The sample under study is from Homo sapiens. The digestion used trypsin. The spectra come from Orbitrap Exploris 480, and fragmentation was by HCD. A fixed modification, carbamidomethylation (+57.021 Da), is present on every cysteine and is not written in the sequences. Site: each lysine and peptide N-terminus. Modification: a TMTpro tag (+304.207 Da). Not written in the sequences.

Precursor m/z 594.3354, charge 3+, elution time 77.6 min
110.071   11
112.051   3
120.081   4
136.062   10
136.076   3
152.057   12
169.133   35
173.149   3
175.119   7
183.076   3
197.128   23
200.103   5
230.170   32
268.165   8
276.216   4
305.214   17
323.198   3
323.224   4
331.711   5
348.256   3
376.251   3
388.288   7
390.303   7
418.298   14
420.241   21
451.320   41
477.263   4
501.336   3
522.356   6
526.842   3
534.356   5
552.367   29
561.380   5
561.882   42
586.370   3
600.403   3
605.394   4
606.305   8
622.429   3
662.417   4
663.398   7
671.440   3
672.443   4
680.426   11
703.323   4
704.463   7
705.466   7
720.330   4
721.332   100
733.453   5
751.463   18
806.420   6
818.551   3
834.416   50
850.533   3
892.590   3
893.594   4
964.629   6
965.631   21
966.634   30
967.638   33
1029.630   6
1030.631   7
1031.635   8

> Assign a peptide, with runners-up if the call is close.
1) N[Deamidated]GEDIPVAQTK (prob. 99%)

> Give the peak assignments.
169.133 internal PV-28, 197.128 internal PV, 200.103 internal AQ, 268.165 internal PVA, 305.214 intact tag, 331.711 y3-18^2, 420.241 b1, 451.320 y1, 477.263 b2, 534.356 y2-18, 552.367 y2, 606.305 b3, 662.417 y3-18, 663.398 y3-17, 680.426 y3, 703.323 b4-18, 721.332 b4, 733.453 y4-18, 751.463 y4, 806.420 a5, 834.416 b5, 850.533 y5

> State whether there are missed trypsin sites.
Zero missed sites.